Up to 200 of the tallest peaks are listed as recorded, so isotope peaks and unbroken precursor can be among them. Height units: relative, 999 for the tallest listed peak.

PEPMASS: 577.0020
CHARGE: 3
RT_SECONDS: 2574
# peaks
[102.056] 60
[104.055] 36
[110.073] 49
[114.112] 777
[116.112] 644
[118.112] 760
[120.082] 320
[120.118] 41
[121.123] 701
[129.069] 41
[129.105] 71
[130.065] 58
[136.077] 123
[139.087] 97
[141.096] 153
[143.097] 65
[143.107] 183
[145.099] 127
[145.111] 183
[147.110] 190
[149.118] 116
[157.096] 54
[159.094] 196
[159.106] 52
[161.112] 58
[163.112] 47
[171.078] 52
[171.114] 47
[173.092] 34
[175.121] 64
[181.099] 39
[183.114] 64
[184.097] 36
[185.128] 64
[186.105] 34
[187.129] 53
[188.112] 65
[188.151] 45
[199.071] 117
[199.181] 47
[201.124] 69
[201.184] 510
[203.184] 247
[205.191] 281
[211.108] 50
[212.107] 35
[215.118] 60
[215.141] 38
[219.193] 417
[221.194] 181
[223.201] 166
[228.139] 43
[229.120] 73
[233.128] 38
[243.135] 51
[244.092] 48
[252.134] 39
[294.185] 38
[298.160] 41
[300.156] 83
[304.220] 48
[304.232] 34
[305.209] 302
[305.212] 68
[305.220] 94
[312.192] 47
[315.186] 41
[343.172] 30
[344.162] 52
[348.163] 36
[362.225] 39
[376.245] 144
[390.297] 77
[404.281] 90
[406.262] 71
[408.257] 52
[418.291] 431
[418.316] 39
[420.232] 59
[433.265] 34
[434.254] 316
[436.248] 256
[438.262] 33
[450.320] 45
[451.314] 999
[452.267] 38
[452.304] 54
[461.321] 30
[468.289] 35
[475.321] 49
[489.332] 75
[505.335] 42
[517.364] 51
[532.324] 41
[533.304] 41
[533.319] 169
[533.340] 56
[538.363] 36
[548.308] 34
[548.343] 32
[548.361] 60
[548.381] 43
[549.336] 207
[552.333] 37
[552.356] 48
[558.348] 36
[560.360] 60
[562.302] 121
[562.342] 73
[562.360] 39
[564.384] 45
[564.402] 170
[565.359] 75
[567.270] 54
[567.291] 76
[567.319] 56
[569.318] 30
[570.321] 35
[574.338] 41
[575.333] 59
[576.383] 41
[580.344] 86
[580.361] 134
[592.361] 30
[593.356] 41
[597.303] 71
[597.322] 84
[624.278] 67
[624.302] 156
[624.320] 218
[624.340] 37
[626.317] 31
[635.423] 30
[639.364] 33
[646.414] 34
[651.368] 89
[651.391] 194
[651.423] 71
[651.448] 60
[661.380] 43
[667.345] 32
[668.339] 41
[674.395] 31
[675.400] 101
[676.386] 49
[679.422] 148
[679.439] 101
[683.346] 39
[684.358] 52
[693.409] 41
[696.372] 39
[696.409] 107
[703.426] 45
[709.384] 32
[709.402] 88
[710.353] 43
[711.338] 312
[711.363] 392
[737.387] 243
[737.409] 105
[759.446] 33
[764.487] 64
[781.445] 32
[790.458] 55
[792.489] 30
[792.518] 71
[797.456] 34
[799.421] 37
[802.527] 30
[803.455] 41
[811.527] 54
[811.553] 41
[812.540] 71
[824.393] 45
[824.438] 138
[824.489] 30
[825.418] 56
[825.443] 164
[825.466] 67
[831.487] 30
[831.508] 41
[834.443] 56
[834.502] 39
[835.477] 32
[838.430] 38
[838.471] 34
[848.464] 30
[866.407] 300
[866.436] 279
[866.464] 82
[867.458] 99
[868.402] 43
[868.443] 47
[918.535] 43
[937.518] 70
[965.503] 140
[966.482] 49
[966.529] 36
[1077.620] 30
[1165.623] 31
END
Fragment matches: 451.314 y1, 114.112 tag reporter, 118.112 tag reporter, 121.123 tag reporter, 116.112 tag reporter, 305.209 whole tag, 866.436 b5, 436.248 b1, 624.320 b3, 651.391 y3, 965.503 b6, 580.361 y2, 737.409 b4, 709.402 a4, 567.291 b2, 562.342 y2-H2O, 764.487 y4, 408.257 a1, 120.118 tag reporter
Match: [+304.2054]-MMGLEVLAEK[+304.2054]
Reliability: fairly high
Other possibilities: none close
PTMs: an iTRAQ 8-plex tag on the N-terminus and an iTRAQ 8-plex tag on K10 | Calculated monoisotopic mass: 1727.9775 Da | Error: +3.8 ppm | Matched intensity: 29% | Cleavages seen: 9 of 9 | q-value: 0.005 | Protein: tRNA (cytosine(34)-C(5))-methyltransferase (KARS1, A0ABI7Y5W9) | Species: Felis catus

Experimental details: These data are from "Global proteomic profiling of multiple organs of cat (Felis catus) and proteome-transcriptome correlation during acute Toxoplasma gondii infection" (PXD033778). The analysed material came from Felis catus. Cats were orally infected with Toxoplasma gondii PRU cysts or given PBS, and six organs were harvested on day 7 post-infection. iTRAQ 8-plex proteomics compared infected and control cats in each organ. Sample conditions: time: 7 days post-infection. Peptides were generated by digestion with trypsin. The experiment used TripleTOF 5600 as its mass spectrometer.